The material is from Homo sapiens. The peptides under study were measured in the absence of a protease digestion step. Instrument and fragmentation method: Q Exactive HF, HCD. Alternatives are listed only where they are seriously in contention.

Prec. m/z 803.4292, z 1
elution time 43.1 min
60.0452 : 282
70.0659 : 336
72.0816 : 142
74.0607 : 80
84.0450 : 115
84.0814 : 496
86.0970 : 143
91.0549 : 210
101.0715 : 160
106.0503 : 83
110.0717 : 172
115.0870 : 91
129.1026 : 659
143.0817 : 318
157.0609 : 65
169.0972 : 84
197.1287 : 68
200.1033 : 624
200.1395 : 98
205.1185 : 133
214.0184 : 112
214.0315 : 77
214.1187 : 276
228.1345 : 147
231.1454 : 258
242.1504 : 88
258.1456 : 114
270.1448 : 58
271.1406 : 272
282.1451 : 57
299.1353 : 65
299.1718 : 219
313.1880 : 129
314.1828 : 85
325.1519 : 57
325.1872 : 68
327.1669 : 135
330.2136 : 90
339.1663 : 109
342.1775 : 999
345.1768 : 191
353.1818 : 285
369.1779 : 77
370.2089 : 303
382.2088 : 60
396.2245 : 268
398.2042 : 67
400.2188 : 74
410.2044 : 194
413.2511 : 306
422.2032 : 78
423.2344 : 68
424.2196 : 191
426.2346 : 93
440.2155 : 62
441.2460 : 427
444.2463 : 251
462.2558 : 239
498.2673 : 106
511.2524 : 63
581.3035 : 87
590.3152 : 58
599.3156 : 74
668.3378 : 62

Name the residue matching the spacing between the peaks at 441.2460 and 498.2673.
The match is glycine (G): gap 57.0213, residue mass 57.0215.

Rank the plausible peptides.
1) AAAQVGTSV - almost certain, 99%

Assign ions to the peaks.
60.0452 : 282 [Imm-S]
70.0659 : 336 [?]
72.0816 : 142 [Imm-V]
74.0607 : 80 [Imm-T]
84.0450 : 115 [Imm-Q-17]
84.0814 : 496 [?]
86.0970 : 143 [?]
91.0549 : 210 [?]
101.0715 : 160 [Imm-Q]
106.0503 : 83 [?]
110.0717 : 172 [?]
115.0870 : 91 [a2]
129.1026 : 659 [?]
143.0817 : 318 [b2]
157.0609 : 65 [?]
169.0972 : 84 [?]
197.1287 : 68 [?]
200.1033 : 624 [?]
200.1395 : 98 [?]
205.1185 : 133 [y2]
214.0184 : 112 [?]
214.0315 : 77 [?]
214.1187 : 276 [b3]
228.1345 : 147 [?]
231.1454 : 258 [?]
242.1504 : 88 [?]
258.1456 : 114 [int. VGT]
270.1448 : 58 [?]
271.1406 : 272 [int. AAQ]
282.1451 : 57 [?]
299.1353 : 65 [?]
299.1718 : 219 [int. AQV]
313.1880 : 129 [?]
314.1828 : 85 [a4]
325.1519 : 57 [b4-17]
325.1872 : 68 [?]
327.1669 : 135 [?]
330.2136 : 90 [?]
339.1663 : 109 [?]
342.1775 : 999 [b4]
345.1768 : 191 [y4-18]
353.1818 : 285 [?]
369.1779 : 77 [?]
370.2089 : 303 [int. AAQV]
382.2088 : 60 [?]
396.2245 : 268 [?]
398.2042 : 67 [?]
400.2188 : 74 [?]
410.2044 : 194 [?]
413.2511 : 306 [a5]
422.2032 : 78 [?]
423.2344 : 68 [b5-18]
424.2196 : 191 [b5-17]
426.2346 : 93 [?]
440.2155 : 62 [?]
441.2460 : 427 [b5]
444.2463 : 251 [y5-18]
462.2558 : 239 [y5]
498.2673 : 106 [b6]
511.2524 : 63 [?]
581.3035 : 87 [b7-18]
590.3152 : 58 [y6]
599.3156 : 74 [b7]
668.3378 : 62 [b8-18]

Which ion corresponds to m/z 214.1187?
That peak, m/z 214.1187, is b3: the first 3 residues (AAA), charge 1+.

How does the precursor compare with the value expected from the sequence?
The m/z calculates to 803.4258, so the error is +4.3 ppm.